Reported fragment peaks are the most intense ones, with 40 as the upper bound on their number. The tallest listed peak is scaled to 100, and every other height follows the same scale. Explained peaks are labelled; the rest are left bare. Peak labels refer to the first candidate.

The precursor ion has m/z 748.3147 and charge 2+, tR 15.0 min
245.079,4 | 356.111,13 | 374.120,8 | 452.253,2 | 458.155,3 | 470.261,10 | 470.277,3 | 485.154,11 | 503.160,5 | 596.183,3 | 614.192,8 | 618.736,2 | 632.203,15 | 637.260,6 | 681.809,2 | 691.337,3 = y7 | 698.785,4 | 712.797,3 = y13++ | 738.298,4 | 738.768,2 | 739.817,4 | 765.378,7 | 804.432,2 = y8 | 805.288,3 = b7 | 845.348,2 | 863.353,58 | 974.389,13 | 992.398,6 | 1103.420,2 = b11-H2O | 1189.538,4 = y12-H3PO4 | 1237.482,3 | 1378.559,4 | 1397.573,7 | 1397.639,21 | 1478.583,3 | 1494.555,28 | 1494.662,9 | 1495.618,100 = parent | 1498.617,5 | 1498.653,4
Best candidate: AHSDS[+79.9663]NLSASAAER
Certainty: 0.50
Other candidates: AHS[+79.9663]DSNLSASAAER (0.40)
Source protein: Protein FAM199X (FAM199X, Q6PEV8) | Residues: 314-327 | Protein's organism: Homo sapiens | Observed mass: 1494.615 Da

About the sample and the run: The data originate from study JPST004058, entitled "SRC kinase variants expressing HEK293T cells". The sample under study is from Homo sapiens. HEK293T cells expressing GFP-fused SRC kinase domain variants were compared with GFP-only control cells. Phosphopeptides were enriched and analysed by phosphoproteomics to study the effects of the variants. Recorded for this sample: strain: HEK293T; material: cell lysate; extract: TiO2 phosphopeptide enrichment. Proteins were proteolysed with trypsin.